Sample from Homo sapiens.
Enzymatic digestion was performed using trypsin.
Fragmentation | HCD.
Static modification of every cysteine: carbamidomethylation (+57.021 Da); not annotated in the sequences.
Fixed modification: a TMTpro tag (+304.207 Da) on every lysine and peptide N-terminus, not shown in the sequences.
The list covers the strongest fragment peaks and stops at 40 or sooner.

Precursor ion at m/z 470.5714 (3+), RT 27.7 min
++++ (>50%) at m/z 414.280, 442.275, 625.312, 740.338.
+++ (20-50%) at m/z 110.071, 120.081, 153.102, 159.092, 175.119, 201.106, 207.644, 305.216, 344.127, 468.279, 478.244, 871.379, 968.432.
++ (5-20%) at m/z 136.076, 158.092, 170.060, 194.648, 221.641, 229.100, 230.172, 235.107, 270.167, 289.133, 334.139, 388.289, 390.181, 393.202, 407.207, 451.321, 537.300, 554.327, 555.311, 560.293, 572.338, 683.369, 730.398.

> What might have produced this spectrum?
1) HPMDFATMR, 0.99

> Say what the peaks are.
110.071 is imm. H; 120.081 is imm. F; 158.092 is y1-NH3; 175.119 is y1; 201.106 is int PM-CO; 221.641 is b1++; 229.100 is int PM; 270.167 is b2++; 289.133 is y2-NH3; 305.216 is whole tag; 334.139 is int DFA; 344.127 is int PMD; 390.181 is y3-NH3; 393.202 is b4++; 407.207 is y3; 414.280 is a1; 442.275 is b1; 478.244 is y4; 625.312 is y5; 740.338 is y6; 871.379 is y7; 968.432 is y8

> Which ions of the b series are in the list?
b1, b2 and b4.

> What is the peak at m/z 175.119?
The annotation at m/z 175.119 is y1, which stands for the last residue (R), charge 1+.

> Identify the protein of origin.
Bromodomain-containing protein 1 (BRD1, O95696), residues 605 to 613.

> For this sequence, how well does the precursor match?
The calculated value is m/z 470.5711, and the resulting error is +0.5 ppm.